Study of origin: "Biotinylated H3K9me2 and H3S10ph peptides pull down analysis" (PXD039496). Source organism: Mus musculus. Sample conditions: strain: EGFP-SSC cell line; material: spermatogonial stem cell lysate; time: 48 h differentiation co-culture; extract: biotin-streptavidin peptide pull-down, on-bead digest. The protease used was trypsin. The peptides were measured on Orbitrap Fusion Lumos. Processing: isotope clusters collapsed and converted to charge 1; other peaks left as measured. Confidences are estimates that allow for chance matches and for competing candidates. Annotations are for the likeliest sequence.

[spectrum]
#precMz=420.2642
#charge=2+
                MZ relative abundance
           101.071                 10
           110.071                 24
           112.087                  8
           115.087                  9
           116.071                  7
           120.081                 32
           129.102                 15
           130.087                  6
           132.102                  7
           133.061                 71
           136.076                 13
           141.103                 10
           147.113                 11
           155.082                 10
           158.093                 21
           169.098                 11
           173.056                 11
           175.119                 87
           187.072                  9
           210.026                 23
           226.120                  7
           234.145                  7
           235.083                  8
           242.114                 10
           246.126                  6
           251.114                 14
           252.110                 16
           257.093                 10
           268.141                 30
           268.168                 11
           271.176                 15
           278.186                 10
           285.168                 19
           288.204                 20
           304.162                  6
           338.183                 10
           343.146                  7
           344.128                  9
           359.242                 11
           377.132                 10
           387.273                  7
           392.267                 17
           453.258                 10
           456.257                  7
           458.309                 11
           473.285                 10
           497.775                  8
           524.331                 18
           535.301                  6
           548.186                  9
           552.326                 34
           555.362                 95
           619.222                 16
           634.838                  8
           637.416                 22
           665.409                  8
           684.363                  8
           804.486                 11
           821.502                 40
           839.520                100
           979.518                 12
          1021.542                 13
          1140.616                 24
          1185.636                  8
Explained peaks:
| m/z | ion |
|---|---|
| 175.119 | y1 |
| 288.204 | y2 |
| 387.273 | y3 |
| 458.309 | y4 |
| 555.362 | y5 |
| 278.186 | y5++ |
| 285.168 | b2 |
| 453.258 | b4 |
| 552.326 | b5 |
| 665.409 | b6 |
| 158.093 | y1-NH3 |
| 271.176 | y2-NH3 |
| 268.141 | b2-NH3 |
| 535.301 | b5-NH3 |
| 101.071 | a1 |
| 524.331 | a5 |
| 637.416 | a6 |
| 839.520 | parent |
| 268.168 | int. PAV |
| 112.087 | imm R-NH3 |
Match: QRPAVIR, 99%
Modifications: none
Monoisotopic mass: 838.5137 Da
Matched intensity: 48%
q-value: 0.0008
Source protein: MKIAA0187 protein (Bms1, Q6ZQH0)
Protein positions: 1201-1207
Protein's organism: Mus musculus
Precursor neutral mass: 838.514 Da
Stretches of unproven order: Q1-R2